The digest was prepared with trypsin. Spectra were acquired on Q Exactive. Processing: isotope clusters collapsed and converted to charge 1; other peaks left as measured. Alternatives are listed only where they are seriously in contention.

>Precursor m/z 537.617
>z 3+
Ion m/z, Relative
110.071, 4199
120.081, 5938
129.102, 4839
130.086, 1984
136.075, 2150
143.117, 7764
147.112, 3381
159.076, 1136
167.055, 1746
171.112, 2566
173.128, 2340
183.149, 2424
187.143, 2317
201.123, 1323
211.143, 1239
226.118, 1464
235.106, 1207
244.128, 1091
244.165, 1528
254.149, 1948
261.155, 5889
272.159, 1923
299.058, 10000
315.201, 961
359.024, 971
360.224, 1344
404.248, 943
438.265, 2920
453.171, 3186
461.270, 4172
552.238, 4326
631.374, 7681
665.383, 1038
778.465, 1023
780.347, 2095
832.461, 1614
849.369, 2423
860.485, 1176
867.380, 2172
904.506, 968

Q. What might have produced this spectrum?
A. DAEHVLDSIGITVNK
Match confidence: near certain

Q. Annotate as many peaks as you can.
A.
* 147.112 = y1
* 261.155 = y2
* 360.224 = y3
* 461.270 = y4
* 631.374 = y6
* 453.171 = b4
* 552.238 = b5
* 780.347 = b7
* 867.380 = b8
* 129.102 = y1-H2O
* 130.086 = y1-NH3
* 244.128 = y2-NH3
* 849.369 = b8-H2O
* 159.076 = a2
* 143.117 = IG-CO internal
* 171.112 = IG internal
* 173.128 = SI-CO internal
* 201.123 = SI internal
* 254.149 = GIT-H2O internal
* 272.159 = GIT internal
* 110.071 = immonium H

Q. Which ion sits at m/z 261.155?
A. m/z 261.155 is labelled y2, which refers to the last 2 residues (NK), charge 1+.

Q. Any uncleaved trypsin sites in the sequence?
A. Missed cleavages: none.

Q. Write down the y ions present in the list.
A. y1, y2, y3, y4 and y6.

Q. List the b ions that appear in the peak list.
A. b4, b5, b7 and b8.